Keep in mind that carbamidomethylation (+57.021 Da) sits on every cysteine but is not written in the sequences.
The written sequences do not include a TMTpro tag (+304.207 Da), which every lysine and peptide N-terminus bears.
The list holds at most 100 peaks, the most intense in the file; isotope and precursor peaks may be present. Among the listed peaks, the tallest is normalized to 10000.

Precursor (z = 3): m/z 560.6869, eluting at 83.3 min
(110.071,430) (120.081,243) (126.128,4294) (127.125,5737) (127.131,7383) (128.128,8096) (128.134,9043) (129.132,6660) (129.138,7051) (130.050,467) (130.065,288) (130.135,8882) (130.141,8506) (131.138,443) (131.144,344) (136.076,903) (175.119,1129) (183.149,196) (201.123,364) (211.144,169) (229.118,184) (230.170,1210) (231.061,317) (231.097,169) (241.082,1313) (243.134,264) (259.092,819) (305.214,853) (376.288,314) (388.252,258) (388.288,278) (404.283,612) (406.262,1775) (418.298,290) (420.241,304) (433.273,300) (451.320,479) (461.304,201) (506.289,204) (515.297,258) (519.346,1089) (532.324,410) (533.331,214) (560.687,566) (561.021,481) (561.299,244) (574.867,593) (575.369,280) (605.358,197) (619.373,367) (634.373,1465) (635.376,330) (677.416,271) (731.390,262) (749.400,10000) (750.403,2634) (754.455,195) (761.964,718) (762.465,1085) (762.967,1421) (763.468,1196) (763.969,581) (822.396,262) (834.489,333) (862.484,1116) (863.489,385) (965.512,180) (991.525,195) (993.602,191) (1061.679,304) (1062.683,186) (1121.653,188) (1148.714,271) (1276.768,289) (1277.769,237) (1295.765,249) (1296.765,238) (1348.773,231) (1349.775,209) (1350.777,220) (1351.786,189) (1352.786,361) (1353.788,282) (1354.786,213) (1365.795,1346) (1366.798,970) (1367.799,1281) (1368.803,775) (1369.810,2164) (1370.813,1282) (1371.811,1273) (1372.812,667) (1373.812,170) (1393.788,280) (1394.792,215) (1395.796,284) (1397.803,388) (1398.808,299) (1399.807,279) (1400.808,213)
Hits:
* VQSPKPLFR	90%
Calculated monoisotopic mass: 1679.0380 Da | Share of listed intensity explained: 60% | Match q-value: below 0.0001 | Protein's organism: Homo sapiens | Measured neutral mass: 1679.039 Da | Order not shown by the fragments: Q2-S3, P4-K5, P6-F8
Peak assignments: 128.134 reporter | 130.135 reporter | 130.141 reporter | 128.128 reporter | 127.131 reporter | 129.138 reporter | 129.132 reporter | 127.125 reporter | 126.128 reporter | 175.119 y(1) | 305.214 intact tag | 404.283 b(1) | 574.867 b(5)²⁺ | 560.687 prec³⁺ | 561.021 prec³⁺ M+1 | 131.138 reporter | 532.324 y(4) | 619.373 b(3) | 131.144 reporter | 376.288 a(1) | 1061.679 y(6) | 1276.768 y(8) | 575.369 b(5)²⁺ M+1 | 515.297 y(4)-NH3 | 120.081 F immonium | 1277.769 y(8) M+1 | 533.331 y(4) M+1 | 1062.683 y(6) M+1

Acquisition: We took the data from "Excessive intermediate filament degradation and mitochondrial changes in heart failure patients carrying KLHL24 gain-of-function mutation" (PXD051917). Source organism: Homo sapiens. The sample was digested using trypsin. The mass spectrometer used was Orbitrap Exploris 480, with HCD as the fragmentation method.